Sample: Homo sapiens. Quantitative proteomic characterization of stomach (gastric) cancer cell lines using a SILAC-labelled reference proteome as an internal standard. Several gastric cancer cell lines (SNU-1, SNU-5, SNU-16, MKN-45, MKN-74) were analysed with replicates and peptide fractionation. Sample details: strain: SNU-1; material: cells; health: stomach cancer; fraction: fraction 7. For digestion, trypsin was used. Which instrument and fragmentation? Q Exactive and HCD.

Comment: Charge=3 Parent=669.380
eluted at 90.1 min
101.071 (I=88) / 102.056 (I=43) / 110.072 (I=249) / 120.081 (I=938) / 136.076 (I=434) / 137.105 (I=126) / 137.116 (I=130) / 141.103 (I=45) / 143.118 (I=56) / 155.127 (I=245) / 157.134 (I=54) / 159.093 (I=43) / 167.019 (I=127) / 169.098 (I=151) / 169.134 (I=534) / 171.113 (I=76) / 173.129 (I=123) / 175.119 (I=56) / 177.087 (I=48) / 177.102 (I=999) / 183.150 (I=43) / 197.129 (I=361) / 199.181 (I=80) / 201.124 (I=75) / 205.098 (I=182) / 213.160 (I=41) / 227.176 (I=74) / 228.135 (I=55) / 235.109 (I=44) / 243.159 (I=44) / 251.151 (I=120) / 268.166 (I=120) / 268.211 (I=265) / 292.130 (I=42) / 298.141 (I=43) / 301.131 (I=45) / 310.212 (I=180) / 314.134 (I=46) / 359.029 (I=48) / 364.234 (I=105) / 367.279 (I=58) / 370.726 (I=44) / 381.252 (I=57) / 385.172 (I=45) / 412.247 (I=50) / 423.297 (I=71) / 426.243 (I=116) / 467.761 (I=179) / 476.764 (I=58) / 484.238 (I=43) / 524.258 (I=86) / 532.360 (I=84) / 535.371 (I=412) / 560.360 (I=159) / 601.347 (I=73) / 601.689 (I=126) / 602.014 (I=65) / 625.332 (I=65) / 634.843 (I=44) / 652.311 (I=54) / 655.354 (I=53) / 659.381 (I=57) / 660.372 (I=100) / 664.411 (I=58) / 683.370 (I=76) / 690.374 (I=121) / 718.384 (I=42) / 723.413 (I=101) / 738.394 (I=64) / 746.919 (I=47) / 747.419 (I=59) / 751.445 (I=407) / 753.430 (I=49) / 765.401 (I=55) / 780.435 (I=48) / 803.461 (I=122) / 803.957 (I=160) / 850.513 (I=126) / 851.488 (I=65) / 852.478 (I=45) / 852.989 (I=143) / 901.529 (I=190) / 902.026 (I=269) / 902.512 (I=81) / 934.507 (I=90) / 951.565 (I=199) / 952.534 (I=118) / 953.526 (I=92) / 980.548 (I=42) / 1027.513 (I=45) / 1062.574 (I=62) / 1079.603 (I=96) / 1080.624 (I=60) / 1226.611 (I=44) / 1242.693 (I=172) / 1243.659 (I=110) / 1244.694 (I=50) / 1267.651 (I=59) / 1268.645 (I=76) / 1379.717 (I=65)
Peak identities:
101.071,Q immonium
102.056,E immonium
110.072,H immonium
120.081,F immonium
136.076,Y immonium
137.116,y1-18
141.103,internal-PA-28
143.118,internal-AV-28
155.127,y1
169.098,internal-PA
169.134,internal-PV-28
171.113,internal-AV
173.129,internal-TV-28
177.102,a2
197.129,internal-PV
199.181,internal-LL-28
201.124,internal-TV
205.098,b2
213.160,internal-VL
227.176,internal-LL
251.151,internal-LH
268.166,internal-PAV
268.211,y2
292.130,internal-YQ
298.141,internal-EPA
301.131,internal-HY
310.212,internal-PVL
314.134,internal-SEP
364.234,internal-LLH
367.279,y3
381.252,internal-PAVI
385.172,internal-SEPA
423.297,internal-PVLL
535.371,y5
560.360,internal-PVLLH
601.347,y16^3
664.411,y6
690.374,y12^2
738.394,y13-17^2
746.919,y13^2
747.419,y13^2 M+1
751.445,y7
803.461,y14^2
803.957,y14^2 M+1
850.513,y8
852.989,y15^2
901.529,y16^2
902.026,y16^2 M+1
951.565,y9
1242.693,y11
Top candidate: GFPVLLHYQTVSEPAVIK[Label:13C(6)15N(2)]
Match probability: 99%
Calculated monoisotopic mass: 2005.1128 Da
Share of listed intensity explained: 72%
Backbone bonds with an ion: 14 of 17
Measured neutral mass: 2005.118 Da
Residues the ladder does not order: G1-F2, Y8-Q9, P14-A15